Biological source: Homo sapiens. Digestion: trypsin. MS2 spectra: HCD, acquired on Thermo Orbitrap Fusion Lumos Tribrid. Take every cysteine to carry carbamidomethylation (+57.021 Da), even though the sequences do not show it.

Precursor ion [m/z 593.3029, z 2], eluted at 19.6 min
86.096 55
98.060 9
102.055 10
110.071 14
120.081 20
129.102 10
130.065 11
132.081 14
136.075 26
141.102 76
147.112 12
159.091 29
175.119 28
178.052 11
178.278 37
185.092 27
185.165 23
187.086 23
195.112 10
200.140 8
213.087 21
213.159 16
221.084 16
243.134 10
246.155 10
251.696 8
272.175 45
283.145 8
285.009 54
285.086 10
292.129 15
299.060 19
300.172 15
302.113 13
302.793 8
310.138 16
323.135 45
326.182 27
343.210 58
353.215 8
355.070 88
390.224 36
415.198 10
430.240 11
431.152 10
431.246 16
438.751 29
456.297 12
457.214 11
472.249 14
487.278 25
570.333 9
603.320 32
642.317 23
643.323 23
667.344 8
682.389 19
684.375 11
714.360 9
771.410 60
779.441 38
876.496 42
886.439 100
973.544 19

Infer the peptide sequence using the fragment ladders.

Precursor m/z 593.3029 at 2+ works out to 1184.591 Da neutral mass.

Here is the y series, read from the C-terminus and starting from water plus a proton (19.018):
y1 175.119: +156.101 = R
y2 246.155: +71.036 = A
y3 343.210: +97.055 = P
y4 456.297: +113.087 = L/I
y5 570.333: +114.036 = N
y6 684.375: +114.042 = N
y7 771.410: +87.035 = S
y8 886.439: +115.029 = D
Intact peptide (MH+) less the final y ion: 299.16 = possibly L/I + W (order not shown)

The b-ion series, read from the N-terminus, with a start of 1.007 (one proton):
b2 300.172: +299.165 = possibly L/I + W (order not shown)
b3 415.198: +115.026 = D

From these steps alone: [299.165 Da]DSNNLPAR. Read L as L or I.

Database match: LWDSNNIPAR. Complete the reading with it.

299.165 Da is LW, whose residues add up to 299.163.
Its calculated mass is 1184.594 Da, and the precursor gives 1184.591.

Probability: 99%
Identified fragments: 175.119: y1 +R, 246.155: y2 +A, 343.210: y3 +P, 456.297: y4 +I, 570.333: y5 +N, 684.375: y6 +N, 771.410: y7 +S, 886.439: y8 +D, 300.172: b2 +LW, 415.198: b3 +D, 326.182: y3-NH3, 667.344: y6-NH3, 272.175: a2, 431.152: int(DSNN), 86.096: Imm-L/I, 159.091: Imm-W